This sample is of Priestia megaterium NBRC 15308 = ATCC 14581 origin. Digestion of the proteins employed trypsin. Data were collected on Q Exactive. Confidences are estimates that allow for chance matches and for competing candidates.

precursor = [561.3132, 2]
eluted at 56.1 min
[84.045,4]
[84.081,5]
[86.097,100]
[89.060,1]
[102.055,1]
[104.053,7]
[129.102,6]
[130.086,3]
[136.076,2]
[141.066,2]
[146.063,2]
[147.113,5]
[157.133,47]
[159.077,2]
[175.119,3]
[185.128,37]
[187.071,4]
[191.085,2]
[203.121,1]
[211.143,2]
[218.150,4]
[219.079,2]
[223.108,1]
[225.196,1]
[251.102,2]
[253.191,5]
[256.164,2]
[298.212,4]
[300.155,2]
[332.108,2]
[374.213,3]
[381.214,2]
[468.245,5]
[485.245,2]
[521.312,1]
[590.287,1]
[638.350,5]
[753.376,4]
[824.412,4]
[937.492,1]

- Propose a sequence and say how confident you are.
  LALADGISYAK (confidence 0.99)

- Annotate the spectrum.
  m/z 84.081: imm(K-NH3)
m/z 86.097: imm(L/I)
m/z 129.102: y1-H2O
m/z 130.086: y1-NH3
m/z 136.076: imm(Y)
m/z 147.113: y1
m/z 157.133: a2
m/z 159.077: internal AD-CO
m/z 185.128: b2
m/z 187.071: internal AD
m/z 218.150: y2
m/z 223.108: internal SY-CO
m/z 251.102: internal SY
m/z 256.164: internal ALA
m/z 298.212: b3
m/z 300.155: internal LAD
m/z 381.214: y3
m/z 468.245: y4
m/z 638.350: y6
m/z 753.376: y7
m/z 824.412: y8
m/z 937.492: y9

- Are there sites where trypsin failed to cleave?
  None present.

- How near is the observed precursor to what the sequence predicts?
  With a calculated m/z of 561.3137, the error comes to -0.9 ppm.

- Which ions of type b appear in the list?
  b2 and b3.

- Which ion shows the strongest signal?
  mz=86.097; ion=imm(L/I); description=the immonium ion of leucine or isoleucine